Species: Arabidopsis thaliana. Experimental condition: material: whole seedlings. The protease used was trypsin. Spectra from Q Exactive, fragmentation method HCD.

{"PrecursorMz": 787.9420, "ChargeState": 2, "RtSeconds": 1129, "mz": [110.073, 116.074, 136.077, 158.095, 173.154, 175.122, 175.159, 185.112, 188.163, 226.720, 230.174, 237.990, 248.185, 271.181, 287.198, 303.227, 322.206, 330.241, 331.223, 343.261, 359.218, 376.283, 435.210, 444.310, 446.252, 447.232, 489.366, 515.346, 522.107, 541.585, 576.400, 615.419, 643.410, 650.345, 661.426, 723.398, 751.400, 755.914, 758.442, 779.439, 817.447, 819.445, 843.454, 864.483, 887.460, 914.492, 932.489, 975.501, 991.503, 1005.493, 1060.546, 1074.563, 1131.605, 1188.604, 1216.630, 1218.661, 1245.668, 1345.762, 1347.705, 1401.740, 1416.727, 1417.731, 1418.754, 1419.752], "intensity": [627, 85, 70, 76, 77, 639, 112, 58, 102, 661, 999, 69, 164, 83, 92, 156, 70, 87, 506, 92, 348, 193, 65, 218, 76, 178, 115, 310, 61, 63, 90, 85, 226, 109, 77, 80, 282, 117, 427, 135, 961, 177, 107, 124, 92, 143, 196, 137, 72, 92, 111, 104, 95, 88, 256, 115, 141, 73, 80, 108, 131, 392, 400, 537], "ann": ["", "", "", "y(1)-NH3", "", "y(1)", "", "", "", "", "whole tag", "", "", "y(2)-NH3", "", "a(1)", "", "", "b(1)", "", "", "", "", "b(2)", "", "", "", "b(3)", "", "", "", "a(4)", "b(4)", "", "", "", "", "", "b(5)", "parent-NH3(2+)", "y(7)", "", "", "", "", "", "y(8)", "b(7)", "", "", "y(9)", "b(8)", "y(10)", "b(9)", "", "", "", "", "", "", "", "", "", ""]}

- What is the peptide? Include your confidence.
  (tmt)-TLAQN(deam)C(cam)GVNVIR
Confidence: secure, 99%

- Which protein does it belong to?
  T-complex protein 1 subunit gamma (CCT3, Q84WV1), residues 450 to 461.

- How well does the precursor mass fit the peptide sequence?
  The calculated value is m/z 787.9297, and the resulting error is +15.6 ppm.

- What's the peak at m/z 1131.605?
  The ion at m/z 1131.605 is y(10), corresponding to the last 10 residues (AQNCGVNVIR), charge 1+.